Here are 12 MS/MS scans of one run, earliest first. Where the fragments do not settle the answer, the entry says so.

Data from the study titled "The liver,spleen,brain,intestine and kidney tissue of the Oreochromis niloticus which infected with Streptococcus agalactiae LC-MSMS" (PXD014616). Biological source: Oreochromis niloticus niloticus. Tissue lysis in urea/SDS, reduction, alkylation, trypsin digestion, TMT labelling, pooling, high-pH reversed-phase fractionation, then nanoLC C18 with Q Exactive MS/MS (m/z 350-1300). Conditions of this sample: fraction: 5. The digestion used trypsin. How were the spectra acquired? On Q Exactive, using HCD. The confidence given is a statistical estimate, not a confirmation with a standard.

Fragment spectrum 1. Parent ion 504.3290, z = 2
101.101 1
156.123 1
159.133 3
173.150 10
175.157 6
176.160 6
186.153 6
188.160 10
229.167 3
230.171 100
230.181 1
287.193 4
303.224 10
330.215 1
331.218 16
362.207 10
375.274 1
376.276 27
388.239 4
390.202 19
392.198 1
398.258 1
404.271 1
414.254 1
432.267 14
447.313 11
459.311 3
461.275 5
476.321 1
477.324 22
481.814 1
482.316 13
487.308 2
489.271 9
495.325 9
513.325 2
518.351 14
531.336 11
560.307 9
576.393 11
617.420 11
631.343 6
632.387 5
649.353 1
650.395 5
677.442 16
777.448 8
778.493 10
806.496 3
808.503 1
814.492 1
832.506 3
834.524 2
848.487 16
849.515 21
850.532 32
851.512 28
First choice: no confident match

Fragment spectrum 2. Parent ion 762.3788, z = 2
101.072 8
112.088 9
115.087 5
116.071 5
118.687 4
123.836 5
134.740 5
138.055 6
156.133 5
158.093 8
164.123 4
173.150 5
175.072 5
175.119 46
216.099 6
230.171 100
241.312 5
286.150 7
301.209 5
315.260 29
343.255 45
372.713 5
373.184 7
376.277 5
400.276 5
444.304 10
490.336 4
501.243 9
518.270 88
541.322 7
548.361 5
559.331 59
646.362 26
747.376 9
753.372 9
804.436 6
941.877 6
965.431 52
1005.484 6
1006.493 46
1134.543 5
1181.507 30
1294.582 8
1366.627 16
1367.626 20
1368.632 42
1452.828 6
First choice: (+229.16)-LTDSASSDQSQR, probability 0.95
PTMs: a TMT 6/10/11-plex tag on the N-terminus | Chemical formula: C57[13C]4H103N18[15N]O26 | Monoisotopic mass: 1522.7426 Da | Species: Oreochromis niloticus
What each peak is: 101.072 = imm. Q, 112.088 = imm. R-NH3, 158.093 = y1-NH3, 175.072 = int. SS, 175.119 = y1, 216.099 = int. QS, 230.171 = cleaved tag, 286.150 = y2-NH3, 315.260 = a1, 343.255 = b1, 373.184 = y3-NH3, 444.304 = b2, 501.243 = y4-NH3, 518.270 = y4, 541.322 = b3-H2O, 559.331 = b3, 646.362 = b4, 753.372 = precursor-H2O²⁺, 804.436 = b6, 965.431 = y9, 1006.493 = b8, 1134.543 = b9, 1181.507 = y11

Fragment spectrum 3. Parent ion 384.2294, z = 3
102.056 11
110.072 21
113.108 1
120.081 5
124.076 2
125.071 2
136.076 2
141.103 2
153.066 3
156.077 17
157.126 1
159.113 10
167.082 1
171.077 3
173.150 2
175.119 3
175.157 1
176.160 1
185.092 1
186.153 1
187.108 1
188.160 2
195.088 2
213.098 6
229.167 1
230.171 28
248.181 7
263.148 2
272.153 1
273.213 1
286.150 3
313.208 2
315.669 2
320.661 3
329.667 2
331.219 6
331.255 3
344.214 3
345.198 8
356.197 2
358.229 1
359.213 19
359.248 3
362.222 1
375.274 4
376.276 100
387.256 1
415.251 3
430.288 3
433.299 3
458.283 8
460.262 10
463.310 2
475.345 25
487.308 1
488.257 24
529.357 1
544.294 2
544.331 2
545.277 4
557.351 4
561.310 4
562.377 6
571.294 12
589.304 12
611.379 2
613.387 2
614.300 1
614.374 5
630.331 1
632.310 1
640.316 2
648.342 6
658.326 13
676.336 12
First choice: unassigned

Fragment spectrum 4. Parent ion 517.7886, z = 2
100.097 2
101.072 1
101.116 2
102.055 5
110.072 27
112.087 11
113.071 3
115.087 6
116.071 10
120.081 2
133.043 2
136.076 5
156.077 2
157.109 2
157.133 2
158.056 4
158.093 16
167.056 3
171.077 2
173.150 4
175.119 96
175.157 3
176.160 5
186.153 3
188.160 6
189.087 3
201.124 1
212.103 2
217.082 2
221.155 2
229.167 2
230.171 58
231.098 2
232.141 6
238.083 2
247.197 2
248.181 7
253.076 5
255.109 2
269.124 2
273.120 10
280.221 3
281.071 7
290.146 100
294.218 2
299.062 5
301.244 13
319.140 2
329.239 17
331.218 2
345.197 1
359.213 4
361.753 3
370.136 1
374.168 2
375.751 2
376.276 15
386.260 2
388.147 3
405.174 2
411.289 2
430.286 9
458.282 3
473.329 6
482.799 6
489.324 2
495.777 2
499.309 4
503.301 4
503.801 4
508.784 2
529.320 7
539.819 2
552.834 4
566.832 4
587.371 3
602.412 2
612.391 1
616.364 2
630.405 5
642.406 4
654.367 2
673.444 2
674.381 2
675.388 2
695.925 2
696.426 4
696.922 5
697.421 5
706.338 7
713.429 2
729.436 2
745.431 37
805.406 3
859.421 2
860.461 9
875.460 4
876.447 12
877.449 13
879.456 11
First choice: (+229.16)-VTSIDDR, probability 0.35
What each peak is: 112.087 = imm. R-NH3, 157.109 = y1-H2O, 158.093 = y1-NH3, 171.077 = int. TS-H2O, 175.119 = y1, 189.087 = int. TS, 201.124 = int. SI, 230.171 = cleaved tag, 273.120 = y2-NH3, 290.146 = y2, 301.244 = a1, 329.239 = b1, 388.147 = y3-NH3, 405.174 = y3, 430.286 = b2, 489.324 = a3, 499.309 = b3-H2O, 508.784 = precursor-H2O²⁺, 602.412 = a4, 612.391 = b4-H2O, 630.405 = b4, 706.338 = y6, 745.431 = b5, 860.461 = b6
Likely interfering peptide: (+229.16)-EVALSER/2 at m/z 516.80, with 458.282 = b2, 529.320 = b3, 642.406 = b4, 674.381 = y6, 729.436 = b5

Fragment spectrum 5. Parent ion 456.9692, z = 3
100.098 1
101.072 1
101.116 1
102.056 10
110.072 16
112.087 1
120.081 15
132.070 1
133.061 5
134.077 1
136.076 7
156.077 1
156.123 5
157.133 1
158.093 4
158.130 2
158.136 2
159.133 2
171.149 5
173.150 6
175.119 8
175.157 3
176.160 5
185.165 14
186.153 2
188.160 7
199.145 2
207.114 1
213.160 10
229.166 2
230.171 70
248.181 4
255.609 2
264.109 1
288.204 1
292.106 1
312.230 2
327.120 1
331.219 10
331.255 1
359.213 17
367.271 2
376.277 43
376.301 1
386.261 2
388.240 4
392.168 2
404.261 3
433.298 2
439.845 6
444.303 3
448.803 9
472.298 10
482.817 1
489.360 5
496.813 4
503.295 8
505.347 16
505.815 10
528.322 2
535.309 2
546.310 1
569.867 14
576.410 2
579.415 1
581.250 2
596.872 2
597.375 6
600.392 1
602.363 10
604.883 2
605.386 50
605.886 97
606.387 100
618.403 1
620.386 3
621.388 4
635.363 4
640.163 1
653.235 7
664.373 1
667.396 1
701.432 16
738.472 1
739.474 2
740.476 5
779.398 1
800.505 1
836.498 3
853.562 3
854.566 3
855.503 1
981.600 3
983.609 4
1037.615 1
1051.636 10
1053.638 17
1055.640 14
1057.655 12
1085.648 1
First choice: no peptide assigned

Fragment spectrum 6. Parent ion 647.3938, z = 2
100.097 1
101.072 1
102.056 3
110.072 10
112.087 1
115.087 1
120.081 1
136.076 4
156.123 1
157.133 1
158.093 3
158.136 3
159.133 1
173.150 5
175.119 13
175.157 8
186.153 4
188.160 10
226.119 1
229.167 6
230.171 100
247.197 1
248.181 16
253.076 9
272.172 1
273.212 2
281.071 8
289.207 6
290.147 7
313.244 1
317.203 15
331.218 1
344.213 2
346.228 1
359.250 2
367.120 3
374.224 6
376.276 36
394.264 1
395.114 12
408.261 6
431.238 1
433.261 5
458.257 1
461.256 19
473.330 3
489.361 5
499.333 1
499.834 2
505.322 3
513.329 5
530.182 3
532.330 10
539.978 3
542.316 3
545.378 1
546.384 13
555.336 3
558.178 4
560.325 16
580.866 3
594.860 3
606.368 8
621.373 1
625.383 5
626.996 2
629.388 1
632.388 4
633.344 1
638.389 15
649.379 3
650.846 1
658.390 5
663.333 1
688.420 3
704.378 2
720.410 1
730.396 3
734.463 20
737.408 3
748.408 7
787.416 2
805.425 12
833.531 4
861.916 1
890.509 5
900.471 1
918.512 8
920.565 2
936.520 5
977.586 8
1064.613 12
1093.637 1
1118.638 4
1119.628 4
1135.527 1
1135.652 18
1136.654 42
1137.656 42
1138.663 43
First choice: (+229.16)-SGSMRIGK(+229.16), probability 0.60
What each peak is: 112.087 = imm. R-NH3, 230.171 = cleaved tag, 289.207 = a1, 317.203 = b1, 346.228 = a2, 359.250 = y1-NH3, 374.224 = b2, 376.276 = y1, 431.238 = b6²⁺, 433.261 = a3, 458.257 = int. MRIG, 461.256 = b3, 546.384 = y3, 638.389 = precursor-H2O²⁺, 720.410 = a5, 730.396 = b5-H2O, 748.408 = b5, 833.531 = y5, 890.509 = a7, 918.512 = b7, 920.565 = y6, 977.586 = y7

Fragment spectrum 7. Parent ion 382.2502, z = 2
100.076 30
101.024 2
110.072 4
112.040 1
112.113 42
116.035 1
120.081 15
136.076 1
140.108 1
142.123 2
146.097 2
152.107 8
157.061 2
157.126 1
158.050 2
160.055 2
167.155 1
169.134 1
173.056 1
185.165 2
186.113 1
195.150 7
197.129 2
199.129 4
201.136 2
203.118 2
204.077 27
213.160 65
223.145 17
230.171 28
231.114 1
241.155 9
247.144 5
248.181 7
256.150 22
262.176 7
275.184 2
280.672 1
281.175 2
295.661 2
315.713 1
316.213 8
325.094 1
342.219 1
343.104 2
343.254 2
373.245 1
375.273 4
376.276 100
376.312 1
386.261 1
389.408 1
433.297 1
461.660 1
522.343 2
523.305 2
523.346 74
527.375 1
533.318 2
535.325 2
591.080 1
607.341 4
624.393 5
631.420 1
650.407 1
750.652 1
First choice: no reliable match

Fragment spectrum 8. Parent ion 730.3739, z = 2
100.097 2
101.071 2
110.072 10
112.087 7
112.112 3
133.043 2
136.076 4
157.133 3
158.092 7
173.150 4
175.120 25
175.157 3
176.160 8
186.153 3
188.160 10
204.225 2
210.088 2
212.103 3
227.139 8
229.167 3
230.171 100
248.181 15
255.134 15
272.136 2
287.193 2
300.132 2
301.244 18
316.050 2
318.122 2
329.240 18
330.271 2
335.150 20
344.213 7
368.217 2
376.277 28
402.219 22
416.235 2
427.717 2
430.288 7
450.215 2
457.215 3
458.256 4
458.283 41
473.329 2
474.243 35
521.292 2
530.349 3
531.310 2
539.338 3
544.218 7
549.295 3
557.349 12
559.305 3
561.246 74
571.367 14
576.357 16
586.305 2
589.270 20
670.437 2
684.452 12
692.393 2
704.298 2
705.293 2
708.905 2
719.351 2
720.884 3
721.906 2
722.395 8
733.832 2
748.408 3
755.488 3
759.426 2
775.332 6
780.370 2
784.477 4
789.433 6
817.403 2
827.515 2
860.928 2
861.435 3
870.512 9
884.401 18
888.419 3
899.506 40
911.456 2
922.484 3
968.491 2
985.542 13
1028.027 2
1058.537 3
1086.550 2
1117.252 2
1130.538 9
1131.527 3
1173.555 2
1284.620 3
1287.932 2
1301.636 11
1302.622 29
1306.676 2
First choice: (+229.16)-VEVLNDPEC(+57.02)R, probability 0.95
PTMs: a TMT 6/10/11-plex tag on the N-terminus and carbamidomethylation on C9 | Chemical formula: C58[13C]4H103N16[15N]O21S | Monoisotopic mass: 1458.7340 Da | Species: Oreochromis niloticus
What each peak is: 112.087 = imm. R-NH3, 133.043 = imm. C(cam), 158.092 = y1-NH3, 175.120 = y1, 230.171 = cleaved tag, 301.244 = a1, 318.122 = y2-NH3, 329.240 = b1, 335.150 = y2, 430.288 = a2, 458.283 = b2, 539.338 = b3-H2O, 544.218 = y4-NH3, 557.349 = b3, 561.246 = y4, 670.437 = b4, 784.477 = b5, 899.506 = b6

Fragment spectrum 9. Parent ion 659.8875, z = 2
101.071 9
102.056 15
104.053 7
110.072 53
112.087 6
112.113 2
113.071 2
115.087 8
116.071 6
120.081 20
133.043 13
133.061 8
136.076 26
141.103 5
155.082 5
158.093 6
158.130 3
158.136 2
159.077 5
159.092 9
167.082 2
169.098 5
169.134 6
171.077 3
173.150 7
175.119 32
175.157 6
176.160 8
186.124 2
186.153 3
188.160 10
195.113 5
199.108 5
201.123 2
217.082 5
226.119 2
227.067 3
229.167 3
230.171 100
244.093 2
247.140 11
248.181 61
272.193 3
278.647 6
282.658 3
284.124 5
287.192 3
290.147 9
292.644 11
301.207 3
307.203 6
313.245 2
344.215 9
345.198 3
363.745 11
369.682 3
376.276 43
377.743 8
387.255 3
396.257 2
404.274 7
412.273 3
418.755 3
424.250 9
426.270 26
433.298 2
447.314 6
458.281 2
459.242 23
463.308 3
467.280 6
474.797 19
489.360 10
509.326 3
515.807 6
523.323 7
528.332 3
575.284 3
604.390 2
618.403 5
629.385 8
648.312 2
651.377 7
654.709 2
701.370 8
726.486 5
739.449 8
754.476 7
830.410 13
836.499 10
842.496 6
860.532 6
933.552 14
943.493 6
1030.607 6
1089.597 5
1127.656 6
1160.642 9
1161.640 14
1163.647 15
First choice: (+229.16)-NDIEELK(+229.16), probability 0.65
What each peak is: 102.056 = imm. E, 230.171 = cleaved tag, 344.215 = b1, 376.276 = y1, 459.242 = b2, 489.360 = y2, 618.403 = y3, 651.377 = precursor-NH3²⁺, 701.370 = b4, 830.410 = b5, 860.532 = y5, 943.493 = b6

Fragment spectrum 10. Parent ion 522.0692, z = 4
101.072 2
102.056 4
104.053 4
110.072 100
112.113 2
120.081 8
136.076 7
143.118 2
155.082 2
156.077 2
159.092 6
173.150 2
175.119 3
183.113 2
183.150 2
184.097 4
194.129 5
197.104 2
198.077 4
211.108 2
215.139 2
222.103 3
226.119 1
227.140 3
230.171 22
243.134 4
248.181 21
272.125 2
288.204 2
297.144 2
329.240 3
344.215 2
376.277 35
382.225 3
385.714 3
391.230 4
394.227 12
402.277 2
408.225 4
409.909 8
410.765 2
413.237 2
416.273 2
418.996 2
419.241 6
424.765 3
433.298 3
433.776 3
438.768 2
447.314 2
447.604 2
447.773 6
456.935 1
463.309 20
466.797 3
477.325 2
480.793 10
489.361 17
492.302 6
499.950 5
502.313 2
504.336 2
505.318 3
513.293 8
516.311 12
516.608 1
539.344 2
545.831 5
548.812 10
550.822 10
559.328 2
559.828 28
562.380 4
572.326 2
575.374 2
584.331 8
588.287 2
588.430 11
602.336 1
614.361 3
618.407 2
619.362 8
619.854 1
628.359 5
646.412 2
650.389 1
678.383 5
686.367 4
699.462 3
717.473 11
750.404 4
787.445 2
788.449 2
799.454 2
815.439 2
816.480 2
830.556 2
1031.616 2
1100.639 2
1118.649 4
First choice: unassigned

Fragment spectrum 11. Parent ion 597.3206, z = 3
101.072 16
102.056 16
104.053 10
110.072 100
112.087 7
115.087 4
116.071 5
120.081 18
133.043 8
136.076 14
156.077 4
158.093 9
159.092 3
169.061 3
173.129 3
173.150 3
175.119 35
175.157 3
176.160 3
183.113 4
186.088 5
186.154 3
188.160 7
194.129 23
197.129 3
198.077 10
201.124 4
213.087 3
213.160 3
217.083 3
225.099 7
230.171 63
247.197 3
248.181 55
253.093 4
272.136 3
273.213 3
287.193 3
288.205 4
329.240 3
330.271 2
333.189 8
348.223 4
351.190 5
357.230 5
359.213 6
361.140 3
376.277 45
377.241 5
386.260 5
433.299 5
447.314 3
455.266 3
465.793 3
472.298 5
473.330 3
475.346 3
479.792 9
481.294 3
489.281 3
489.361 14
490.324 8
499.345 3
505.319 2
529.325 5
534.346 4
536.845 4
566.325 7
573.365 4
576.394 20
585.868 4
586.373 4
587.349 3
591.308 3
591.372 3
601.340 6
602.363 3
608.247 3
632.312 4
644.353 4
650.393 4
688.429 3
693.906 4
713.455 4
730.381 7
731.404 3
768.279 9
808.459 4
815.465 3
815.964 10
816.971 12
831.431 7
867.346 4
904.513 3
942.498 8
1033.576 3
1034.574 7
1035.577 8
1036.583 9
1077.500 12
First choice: (+229.16)-ELEETMDHSIK(+229.16), probability 0.98
PTMs: a TMT 6/10/11-plex tag on the N-terminus and a TMT 6/10/11-plex tag on K11 | Chemical formula: C71[13C]8H130N16[15N]2O26S | Monoisotopic mass: 1788.9333 Da | Species: Oreochromis niloticus
What each peak is: 102.056 = imm. E, 104.053 = imm. M, 110.072 = imm. H, 230.171 = cleaved tag, 348.223 = y4-H2O²⁺, 357.230 = y4²⁺, 359.213 = b1, 376.277 = y1, 472.298 = b2, 489.361 = y2, 576.394 = y3, 601.340 = b3, 713.455 = y4, 730.381 = b4, 831.431 = b5, 942.498 = y6-NH3, 1077.500 = b7

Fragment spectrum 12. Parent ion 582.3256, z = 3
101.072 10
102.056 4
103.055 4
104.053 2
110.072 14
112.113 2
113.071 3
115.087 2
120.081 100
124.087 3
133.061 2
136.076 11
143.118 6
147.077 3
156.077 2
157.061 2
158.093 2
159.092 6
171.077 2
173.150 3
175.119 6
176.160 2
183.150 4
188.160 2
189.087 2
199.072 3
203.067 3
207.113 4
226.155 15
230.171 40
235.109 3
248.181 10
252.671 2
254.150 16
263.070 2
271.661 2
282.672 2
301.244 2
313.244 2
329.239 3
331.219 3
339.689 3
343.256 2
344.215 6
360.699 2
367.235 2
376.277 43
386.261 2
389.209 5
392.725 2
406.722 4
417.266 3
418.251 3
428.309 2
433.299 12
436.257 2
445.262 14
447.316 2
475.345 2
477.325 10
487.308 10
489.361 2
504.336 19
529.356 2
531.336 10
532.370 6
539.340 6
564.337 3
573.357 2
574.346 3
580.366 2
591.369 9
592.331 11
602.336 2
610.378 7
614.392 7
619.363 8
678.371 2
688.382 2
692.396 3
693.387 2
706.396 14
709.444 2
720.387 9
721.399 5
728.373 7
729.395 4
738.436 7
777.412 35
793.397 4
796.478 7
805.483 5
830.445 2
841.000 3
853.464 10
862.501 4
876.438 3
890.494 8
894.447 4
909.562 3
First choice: (+229.16)-STLM(+15.99)DTLFNTK(+229.16), probability 0.95
PTMs: a TMT 6/10/11-plex tag on the N-terminus, oxidation on M4 and a TMT 6/10/11-plex tag on K11 | Chemical formula: C71[13C]8H131N15[15N]2O24S | Monoisotopic mass: 1743.9483 Da | Species: Oreochromis niloticus
What each peak is: 104.053 = imm. M, 120.081 = imm. F, 230.171 = cleaved tag, 376.277 = y1, 418.251 = b2, 477.325 = y2, 531.336 = b3, 573.357 = y3-H2O, 574.346 = y3-NH3, 591.369 = y3, 678.371 = b4, 729.395 = b5-CH4SO, 738.436 = y4, 793.397 = b5, 830.445 = b6-CH4SO, 876.438 = b6-H2O, 894.447 = b6